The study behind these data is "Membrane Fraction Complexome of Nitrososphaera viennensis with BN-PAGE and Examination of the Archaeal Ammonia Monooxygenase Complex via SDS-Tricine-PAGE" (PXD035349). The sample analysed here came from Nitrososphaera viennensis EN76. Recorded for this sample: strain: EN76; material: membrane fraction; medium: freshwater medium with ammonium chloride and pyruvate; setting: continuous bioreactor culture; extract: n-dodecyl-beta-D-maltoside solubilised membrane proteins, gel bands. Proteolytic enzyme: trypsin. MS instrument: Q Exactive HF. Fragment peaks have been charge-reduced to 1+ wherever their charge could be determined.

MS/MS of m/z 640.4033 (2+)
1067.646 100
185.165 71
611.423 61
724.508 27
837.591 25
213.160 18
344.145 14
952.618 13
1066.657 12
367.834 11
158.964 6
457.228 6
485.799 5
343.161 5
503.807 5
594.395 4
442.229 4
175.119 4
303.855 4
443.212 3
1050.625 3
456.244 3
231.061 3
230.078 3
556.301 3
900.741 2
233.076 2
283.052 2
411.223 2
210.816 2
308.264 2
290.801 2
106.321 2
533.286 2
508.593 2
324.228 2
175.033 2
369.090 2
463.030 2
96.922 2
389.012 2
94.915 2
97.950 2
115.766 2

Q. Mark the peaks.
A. y1 at 175.119 | a2 at 185.165 | b2 at 213.160 | int N[Deamidated]D at 231.061 | int IIP at 324.228 | int IN[Deamidated]D at 344.145 | b4 at 443.212 | int IN[Deamidated]DI at 457.228 | b5 at 556.301 | y5-NH3 at 594.395 | y5 at 611.423 | y6 at 724.508 | y7 at 837.591 | y8 at 952.618 | y9-NH3 at 1050.625 | y9 at 1067.646

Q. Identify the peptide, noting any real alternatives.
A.
1. VIN[Deamidated]DIIPIIIR	99%